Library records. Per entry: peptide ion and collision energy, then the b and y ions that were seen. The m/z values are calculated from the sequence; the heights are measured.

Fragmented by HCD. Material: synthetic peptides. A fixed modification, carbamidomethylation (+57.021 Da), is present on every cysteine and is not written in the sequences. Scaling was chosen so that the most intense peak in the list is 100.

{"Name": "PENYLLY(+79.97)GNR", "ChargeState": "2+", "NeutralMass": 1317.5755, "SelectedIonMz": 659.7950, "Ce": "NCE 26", "peaks": [[175.119, 19, "y1"], [227.103, 54, "b2"], [289.162, 2, "y2"], [341.146, 47, "b3"], [346.183, 21, "y3"], [489.726, 2, "y7^2"], [504.209, 37, "b4"], [546.747, 2, "y8^2"], [589.213, 57, "y4"], [617.293, 27, "b5"], [702.297, 88, "y5"], [730.377, 12, "b6"], [815.381, 100, "y6"], [973.407, 7, "b7"], [978.444, 39, "y7"], [1030.428, 1, "b8"], [1092.487, 79, "y8"], [1144.471, 2, "b9"], [1221.530, 16, "y9"]]}

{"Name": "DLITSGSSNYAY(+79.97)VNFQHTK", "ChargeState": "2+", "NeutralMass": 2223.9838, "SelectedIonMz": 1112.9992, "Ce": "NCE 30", "peaks": [[229.118, 100, "b2"], [248.160, 10, "y2"], [342.202, 54, "b3"], [385.219, 43, "y3"], [443.250, 34, "b4"], [513.278, 18, "y4"], [660.346, 35, "y5"], [774.389, 54, "y6"], [873.458, 42, "y7"], [942.402, 22, "y16^2"], [1038.474, 9, "b10"], [1116.487, 46, "y8"], [1187.525, 57, "y9"], [1350.588, 34, "y10"], [1464.631, 24, "y11"], [1551.663, 19, "y12"], [1695.716, 16, "y14"], [1883.796, 6, "y16"]]}

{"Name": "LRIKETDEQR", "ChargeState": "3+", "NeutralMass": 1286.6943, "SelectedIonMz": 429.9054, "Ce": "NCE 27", "peaks": [[175.119, 15, "y1"], [270.192, 25, "b2"], [274.127, 8, "y4^2"], [303.178, 54, "y2"], [320.711, 61, "b5^2"], [324.651, 14, "y5^2"], [371.235, 22, "b6^2"], [383.277, 18, "b3"], [428.748, 34, "b7^2"], [432.220, 74, "y3"], [493.269, 14, "b8^2"], [511.371, 39, "b4"], [547.247, 100, "y4"], [557.299, 7, "b9^2"], [640.414, 26, "b5"], [648.295, 85, "y5"], [777.337, 24, "y6"]]}

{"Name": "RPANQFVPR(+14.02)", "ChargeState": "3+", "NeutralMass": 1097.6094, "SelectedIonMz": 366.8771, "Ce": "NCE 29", "peaks": [[143.597, 3, "y2^2"], [189.135, 64, "y1"], [220.124, 5, "b4^2"], [254.161, 26, "b2"], [284.154, 3, "b5^2"], [286.187, 100, "y2"], [325.198, 27, "b3"], [385.256, 45, "y3"], [439.241, 33, "b4"], [532.324, 37, "y4"], [567.300, 37, "b5"], [714.368, 9, "b6"]]}

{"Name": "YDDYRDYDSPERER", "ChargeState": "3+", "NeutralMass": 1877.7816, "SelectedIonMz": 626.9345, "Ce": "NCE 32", "peaks": [[175.119, 7, "y1"], [230.635, 5, "y3^2"], [279.098, 2, "b2"], [343.683, 2, "y5^2"], [387.199, 100, "y6^2"], [394.124, 1, "b3"], [526.244, 14, "y8^2"], [583.757, 2, "y9^2"], [713.289, 7, "b5"], [828.316, 8, "b6"], [852.842, 1, "b13^2"], [1106.406, 15, "b8"]]}

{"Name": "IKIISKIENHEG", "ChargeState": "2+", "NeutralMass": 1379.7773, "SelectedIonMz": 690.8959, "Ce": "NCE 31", "peaks": [[205.082, 2, "y2"], [242.186, 100, "b2"], [342.141, 23, "y3"], [355.270, 88, "b3"], [456.184, 25, "y4"], [468.354, 15, "b4"], [513.764, 7, "y9^2"], [555.386, 8, "b5"], [570.306, 48, "y10^2"], [585.226, 22, "y5"], [588.859, 20, "b10^2"], [634.354, 57, "y11^2"], [653.380, 35, "b11^2"], [683.481, 8, "b6"], [698.310, 26, "y6"], [796.565, 7, "b7"], [826.405, 23, "y7"], [913.437, 78, "y8"], [925.608, 7, "b8"], [1026.521, 68, "y9"], [1039.651, 7, "b9"], [1139.605, 62, "y10"]]}

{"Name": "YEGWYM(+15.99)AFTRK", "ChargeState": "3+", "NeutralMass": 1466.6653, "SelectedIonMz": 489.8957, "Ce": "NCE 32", "peaks": [[147.113, 15, "y1"], [276.169, 9, "y4^2"], [293.113, 43, "b2"], [303.214, 10, "y2"], [311.687, 4, "y5^2"], [350.135, 7, "b3"], [385.205, 16, "y6^2"], [404.262, 28, "y3"], [466.737, 66, "y7^2"], [536.214, 4, "b4"], [551.330, 50, "y4"], [559.776, 15, "y8^2"], [588.287, 87, "y9^2"], [622.367, 100, "y5"], [652.808, 31, "y10^2"], [699.277, 7, "b5"], [769.403, 47, "y6"], [932.466, 40, "y7"]]}

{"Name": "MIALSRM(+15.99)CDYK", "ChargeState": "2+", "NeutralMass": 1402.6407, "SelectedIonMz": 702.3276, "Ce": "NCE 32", "peaks": [[147.113, 28, "y1"], [245.132, 38, "b2"], [310.176, 100, "y2"], [316.169, 30, "b3"], [425.203, 4, "y3"], [429.253, 2, "b4"], [544.747, 4, "y8^2"], [547.743, 3, "b9^2"], [580.265, 19, "y9^2"], [585.234, 2, "y4"], [636.807, 9, "y10^2"], [672.386, 4, "b6"], [732.269, 1, "y5"], [819.422, 2, "b7"], [888.370, 2, "y6"], [975.402, 11, "y7"], [979.452, 2, "b8"], [1088.486, 8, "y8"], [1094.479, 54, "b9"], [1159.523, 25, "y9"], [1257.542, 10, "b10"], [1272.608, 2, "y10"]]}

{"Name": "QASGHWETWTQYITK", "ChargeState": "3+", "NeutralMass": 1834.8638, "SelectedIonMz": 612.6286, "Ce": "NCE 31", "peaks": [[147.113, 20, "y1"], [200.103, 6, "b2"], [248.160, 62, "y2"], [361.245, 22, "y3"], [377.211, 8, "y6^2"], [470.250, 2, "y7^2"], [481.215, 6, "b5"], [524.308, 37, "y4"], [592.760, 3, "b10^2"], [652.366, 31, "y5"], [746.865, 3, "y11^2"], [753.414, 100, "y6"], [775.375, 4, "y12^2"], [818.891, 13, "y13^2"], [845.386, 3, "b14^2"], [854.410, 41, "y14^2"], [897.385, 4, "b8"], [939.493, 32, "y7"], [1040.541, 32, "y8"], [1169.584, 15, "y9"], [1355.663, 8, "y10"]]}

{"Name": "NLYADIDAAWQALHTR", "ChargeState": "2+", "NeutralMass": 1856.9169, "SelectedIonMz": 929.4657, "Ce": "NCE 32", "peaks": [[175.119, 46, "y1"], [228.134, 100, "b2"], [276.167, 17, "y2"], [391.198, 69, "b3"], [413.226, 39, "y3"], [462.235, 7, "b4"], [526.310, 24, "y4"], [527.283, 10, "y9^2"], [577.262, 22, "b5"], [597.347, 26, "y5"], [690.346, 7, "b6"], [725.405, 40, "y6"], [805.373, 7, "b7"], [815.902, 19, "y14^2"], [876.410, 6, "b8"], [911.485, 65, "y7"], [947.447, 5, "b9"], [982.522, 44, "y8"], [1053.559, 56, "y9"], [1168.586, 95, "y10"], [1281.670, 42, "y11"], [1396.697, 43, "y12"], [1467.734, 68, "y13"], [1630.797, 23, "y14"]]}

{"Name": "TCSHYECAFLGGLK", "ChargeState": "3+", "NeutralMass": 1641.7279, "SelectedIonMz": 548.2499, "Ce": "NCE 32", "peaks": [[147.113, 32, "y1"], [243.592, 2, "b4^2"], [244.166, 4, "y5^2"], [260.197, 12, "y2"], [262.086, 15, "b2"], [317.218, 16, "y3"], [317.700, 2, "y6^2"], [325.124, 4, "b5^2"], [349.118, 2, "b3"], [374.240, 100, "y4"], [389.645, 14, "b6^2"], [433.234, 3, "y8^2"], [469.660, 13, "b7^2"], [486.177, 18, "b4"], [487.324, 85, "y5"], [505.179, 5, "b8^2"], [634.392, 75, "y6"], [647.816, 19, "y11^2"], [649.240, 16, "b5"], [691.332, 25, "y12^2"], [705.429, 39, "y7"], [771.347, 35, "y13^2"], [778.282, 23, "b6"], [865.460, 28, "y8"], [938.313, 12, "b7"], [994.503, 15, "y9"], [1009.350, 22, "b8"], [1156.419, 9, "b9"], [1157.566, 25, "y10"]]}

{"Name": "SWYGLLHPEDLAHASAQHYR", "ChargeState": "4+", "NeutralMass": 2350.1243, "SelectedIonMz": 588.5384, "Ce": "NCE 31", "peaks": [[175.119, 8, "y1"], [274.119, 77, "b2"], [338.182, 4, "y2"], [381.188, 1, "y6^2"], [416.707, 3, "y7^2"], [475.241, 8, "y3"], [485.236, 21, "y8^2"], [498.908, 5, "y13^3"], [520.755, 5, "y9^2"], [544.594, 20, "y14^3"], [577.297, 10, "y10^2"], [582.289, 7, "y15^3"], [603.300, 6, "y4"], [619.983, 5, "y16^3"], [634.810, 5, "y11^2"], [638.990, 33, "y17^3"], [674.337, 9, "y5"], [693.345, 80, "y18^3"], [699.331, 4, "y12^2"], [747.858, 100, "y13^2"], [761.369, 33, "y6"], [816.387, 26, "y14^2"], [832.406, 34, "y7"], [872.929, 4, "y15^2"], [929.471, 2, "y16^2"], [957.982, 2, "y17^2"], [969.465, 10, "y8"], [1039.514, 3, "y18^2"], [1040.502, 6, "y9"], [1153.586, 2, "y10"], [1268.613, 1, "y11"], [1397.656, 1, "y12"], [1494.708, 2, "y13"]]}

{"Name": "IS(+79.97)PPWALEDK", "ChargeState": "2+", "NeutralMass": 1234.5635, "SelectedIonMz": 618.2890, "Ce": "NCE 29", "peaks": [[147.113, 13, "y1"], [262.140, 18, "y2"], [281.090, 18, "b2"], [391.182, 6, "y3"], [429.721, 4, "y7^2"], [478.248, 48, "y8^2"], [504.266, 10, "y4"], [575.304, 13, "y5"], [761.383, 13, "y6"], [858.436, 100, "y7"], [955.488, 44, "y8"], [1122.487, 3, "y9"]]}